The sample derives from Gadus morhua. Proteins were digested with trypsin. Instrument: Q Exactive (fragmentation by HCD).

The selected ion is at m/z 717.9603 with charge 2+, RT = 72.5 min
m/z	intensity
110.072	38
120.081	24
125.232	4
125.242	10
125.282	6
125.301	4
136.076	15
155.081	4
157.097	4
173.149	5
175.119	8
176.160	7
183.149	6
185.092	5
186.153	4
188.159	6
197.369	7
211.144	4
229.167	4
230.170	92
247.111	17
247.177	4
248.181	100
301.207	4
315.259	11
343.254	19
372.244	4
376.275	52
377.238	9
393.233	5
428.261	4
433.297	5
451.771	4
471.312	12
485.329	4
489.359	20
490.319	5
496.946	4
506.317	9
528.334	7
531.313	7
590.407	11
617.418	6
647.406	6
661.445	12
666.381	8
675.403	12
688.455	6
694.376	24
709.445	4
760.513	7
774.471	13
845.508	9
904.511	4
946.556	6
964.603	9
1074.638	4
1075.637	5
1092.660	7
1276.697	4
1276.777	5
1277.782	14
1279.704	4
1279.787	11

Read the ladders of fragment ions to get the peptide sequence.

The precursor ion (m/z 717.9603, charge 2+) has a neutral mass of 1433.906 Da.

y series, reading in from the C-terminus, initial value water plus a proton (19.018):
y1 376.275: +357.257 = K(+229.16)
y2 489.359: +113.084 = L/I
y3 590.407: +101.048 = T
y4 661.445: +71.038 = A
y5 760.513: +99.068 = V
y7 964.603: +204.090 = a gap that could be F + G
y8 1092.660: +128.057 = Q
The last y ion falls 342.25 short of MH+, which corresponds to L/I with the terminal +229.16

b ladder, starting at 1.007 for a proton, read from the N-terminus:
b1 343.254: +342.247 = L/I with the terminal +229.16
b2 471.312: +128.058 = Q
b3 528.334: +57.022 = G
b4 675.403: +147.069 = F
b5 774.471: +99.068 = V
b6 845.508: +71.037 = A
b7 946.556: +101.048 = T
Gap from the last b ion to MH+ - H2O: 470.35 = a gap that could be K(+229.16) + L/I

We match the spectrum to (+229.16)-LQGFVATLK(+229.16), calculated mass 1433.901 Da. These steps cannot tell L from I.

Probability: 99%
Fragment assignments:
230.170 → cleaved tag
376.275 → y1
120.081 → imm. F
489.359 → y2
343.254 → b1
774.471 → b5
661.445 → y4
675.403 → b4
471.312 → b2
315.259 → a1
590.407 → y3
845.508 → b6
964.603 → y7
760.513 → y5
528.334 → b3
1092.660 → y8
946.556 → b7
647.406 → a4
1075.637 → y8-17
709.445 → precursor-17^2+
372.244 → y5-17^2+